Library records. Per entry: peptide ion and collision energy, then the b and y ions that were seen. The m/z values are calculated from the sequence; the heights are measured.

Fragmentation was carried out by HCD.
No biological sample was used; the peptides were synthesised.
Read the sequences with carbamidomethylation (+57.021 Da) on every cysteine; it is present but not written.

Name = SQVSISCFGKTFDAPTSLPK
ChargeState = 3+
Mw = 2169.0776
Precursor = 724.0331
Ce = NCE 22
mass	Intensity	Ion
147.113	12	y1
216.098	100	b2
244.166	13	y2
315.166	34	b3
402.198	8	b4
515.282	4	b5
631.343	8	y12²⁺
642.382	14	y6
713.419	9	y7
729.340	7	b13²⁺
764.859	5	b14²⁺
863.909	5	b16²⁺
884.951	11	y16²⁺
928.467	97	y17²⁺
975.515	8	y9
978.001	86	y18²⁺
1012.493	5	b19²⁺
1076.562	5	y10

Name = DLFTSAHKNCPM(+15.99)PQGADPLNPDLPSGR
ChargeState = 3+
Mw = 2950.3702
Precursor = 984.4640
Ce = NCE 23
mass	Intensity	Ion
175.119	3	y1
229.118	13	b2
376.187	10	b3
416.225	47	y4
477.234	7	b4
529.309	60	y5
533.288	14	y10²⁺
564.266	3	b5
635.304	5	b6
636.296	3	b11²⁺
644.336	4	y6
709.813	25	b12²⁺
741.389	65	y7
758.340	4	b13²⁺
767.386	42	y15²⁺
772.362	11	b7
822.369	19	b14²⁺
840.904	3	y16²⁺
850.880	4	b15²⁺
855.432	20	y8
886.398	15	b16²⁺
889.431	13	y17²⁺
900.457	14	b8
943.912	77	b17²⁺
1014.500	3	b9
1048.980	5	b19²⁺
1065.569	100	y10
1090.515	5	y20²⁺
1106.001	21	b20²⁺
1154.528	43	b21²⁺
1159.044	8	y21²⁺
1174.531	14	b10
1180.596	18	y11
1212.041	9	b22²⁺
1238.079	4	y23²⁺
1251.633	5	y12
1268.583	7	b23²⁺
1288.603	3	y24²⁺
1308.654	18	y13
1418.619	19	b12
1533.766	13	y15

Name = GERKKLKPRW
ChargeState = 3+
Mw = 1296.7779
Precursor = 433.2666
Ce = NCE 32
mass	Intensity	Ion
187.071	3	b2
229.629	3	y3²⁺
293.677	4	y4²⁺
300.185	20	b5²⁺
343.172	9	b3
356.727	12	b6²⁺
361.198	3	y2
414.266	2	y6²⁺
420.774	22	b7²⁺
458.251	100	y3
471.267	17	b4
556.364	19	y8²⁺
586.346	35	y4
599.362	29	b5
699.430	24	y5
712.446	13	b6
827.525	2	y6
840.541	4	b7

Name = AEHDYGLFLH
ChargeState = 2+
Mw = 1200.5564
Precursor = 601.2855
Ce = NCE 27
mass	Intensity	Ion
156.077	91	y1
201.087	4	b2
269.161	16	y2
338.146	16	b3
416.229	8	y3
453.173	16	b4
467.209	1	b8²⁺
501.246	100	y8²⁺
529.313	2	y4
565.767	9	y9²⁺
586.335	9	y5
616.236	9	b5
673.258	7	b6
749.398	16	y6
786.342	19	b7
864.425	24	y7
933.410	30	b8
1001.484	9	y8
1046.494	25	b9

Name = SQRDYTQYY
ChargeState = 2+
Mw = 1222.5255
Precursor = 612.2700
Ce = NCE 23
mass	Intensity	Ion
182.081	25	y1
216.098	1	b2
345.145	53	y2
372.199	2	b3
376.172	1	b6²⁺
440.201	18	b7²⁺
473.203	4	y3
487.226	2	b4
504.725	2	y7²⁺
521.733	43	b8²⁺
574.251	2	y4
650.289	7	b5
751.337	14	b6
879.396	100	b7
1008.442	3	y7
1042.459	32	b8

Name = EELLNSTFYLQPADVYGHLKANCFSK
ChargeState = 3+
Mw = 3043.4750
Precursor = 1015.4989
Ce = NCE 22
mass	Intensity	Ion
147.113	2	y1
259.092	29	b2
372.177	50	b3
485.261	21	b4
581.295	8	y10²⁺
599.304	13	b5
662.827	4	y11²⁺
686.336	10	b6
726.324	8	y6
769.875	4	y13²⁺
787.383	5	b7
805.393	3	y14²⁺
853.920	69	y15²⁺
854.419	100	y7
917.949	27	y16²⁺
934.452	4	b8
967.503	5	y8
974.491	37	y17²⁺
1056.023	41	y18²⁺
1097.515	6	b9
1129.557	22	y19²⁺
1223.597	24	y21²⁺
1280.618	28	y22²⁺
1337.160	7	y23²⁺
1338.658	16	b11
1706.832	4	y15

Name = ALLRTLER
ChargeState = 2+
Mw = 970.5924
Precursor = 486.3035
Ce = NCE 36
mass	Intensity	Ion
175.119	100	y1
185.128	36	b2
298.213	4	b3
304.162	6	y2
337.701	5	y5²⁺
394.243	9	y6²⁺
417.246	15	y3
450.785	4	y7²⁺
454.314	13	b4
518.293	49	y4
555.361	9	b5
668.445	15	b6
674.394	1	y5
797.488	39	b7

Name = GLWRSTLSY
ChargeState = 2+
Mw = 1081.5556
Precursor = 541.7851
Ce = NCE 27
mass	Intensity	Ion
171.113	8	b2
182.081	91	y1
269.113	90	y2
351.190	1	b6²⁺
357.192	2	b3
382.197	2	y3
407.732	2	b7²⁺
451.248	7	b8²⁺
456.732	1	y7²⁺
513.293	10	b4
570.277	1	y5
600.325	4	b5
701.373	26	b6
726.378	9	y6
814.457	100	b7
901.489	71	b8
912.457	33	y7